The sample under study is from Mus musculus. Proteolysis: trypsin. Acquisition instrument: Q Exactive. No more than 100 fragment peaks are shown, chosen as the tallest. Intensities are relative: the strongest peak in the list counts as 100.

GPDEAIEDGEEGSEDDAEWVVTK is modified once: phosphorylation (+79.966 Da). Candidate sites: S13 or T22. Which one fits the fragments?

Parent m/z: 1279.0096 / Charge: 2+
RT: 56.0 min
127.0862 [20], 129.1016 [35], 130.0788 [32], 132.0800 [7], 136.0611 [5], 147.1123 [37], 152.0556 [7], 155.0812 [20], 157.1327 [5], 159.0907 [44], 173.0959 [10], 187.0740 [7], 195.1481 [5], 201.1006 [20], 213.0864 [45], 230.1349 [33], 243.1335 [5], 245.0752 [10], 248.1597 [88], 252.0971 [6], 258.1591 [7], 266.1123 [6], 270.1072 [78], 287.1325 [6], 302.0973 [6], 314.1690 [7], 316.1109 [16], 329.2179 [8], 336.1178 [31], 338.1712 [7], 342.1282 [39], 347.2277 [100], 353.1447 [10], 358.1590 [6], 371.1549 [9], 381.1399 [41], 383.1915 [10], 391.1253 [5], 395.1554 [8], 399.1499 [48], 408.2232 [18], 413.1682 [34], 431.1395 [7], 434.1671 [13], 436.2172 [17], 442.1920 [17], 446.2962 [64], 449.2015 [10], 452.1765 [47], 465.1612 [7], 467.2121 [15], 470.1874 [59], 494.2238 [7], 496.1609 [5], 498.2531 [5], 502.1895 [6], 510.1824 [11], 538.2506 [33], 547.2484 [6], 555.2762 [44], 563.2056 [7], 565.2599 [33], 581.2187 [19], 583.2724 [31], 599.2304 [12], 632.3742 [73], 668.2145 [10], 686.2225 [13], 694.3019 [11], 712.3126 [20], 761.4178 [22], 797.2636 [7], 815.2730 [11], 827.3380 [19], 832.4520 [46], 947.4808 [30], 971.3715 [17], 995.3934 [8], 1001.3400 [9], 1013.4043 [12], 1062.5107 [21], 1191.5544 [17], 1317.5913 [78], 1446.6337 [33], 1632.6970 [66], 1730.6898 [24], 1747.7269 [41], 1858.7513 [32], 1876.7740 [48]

The observation of y2+ at 248.1597, y3+ at 347.2277 and y5+ at 632.3742 is consistent with S13 and inconsistent with T22. The modification is placed on S13, which gives GPDEAIEDGEEGS(ph)EDDAEWVVTK.

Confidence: 0.99
Annotation:
127.0862	a2+
129.1016	y1-H2O+
147.1123	y1+
155.0812	b2+
159.0907	W immonium
213.0864	int PD
243.1335	int IE
245.0752	int DE
248.1597	y2+
252.0971	b3-H2O+
270.1072	b3+
302.0973	int EDG
314.1690	int EAI
316.1109	int DEA
329.2179	y3-H2O+
342.1282	int PDE
347.2277	y3+
358.1590	int IED
371.1549	a4+
381.1399	b4-H2O+
399.1499	b4+
413.1682	int PDEA
431.1395	int EDGE
442.1920	a5+
446.2962	y4+
452.1765	b5-H2O+
470.1874	b5+
502.1895	int DAEW
555.2762	a6+
565.2599	b6-H2O+
583.2724	b6+
632.3742	y5+
694.3019	b7-H2O+
712.3126	b7+
761.4178	y6+
827.3380	b8+
832.4520	y7+
947.4808	y8+
995.3934	b10-H2O+
1013.4043	b10+
1062.5107	y9+
1191.5544	y10+
1317.5913	y12-H3PO4+
1446.6337	y13-H3PO4+
1632.6970	y15-H3PO4+
1730.6898	y15+
1747.7269	y16-H3PO4+
1876.7740	y17-H3PO4+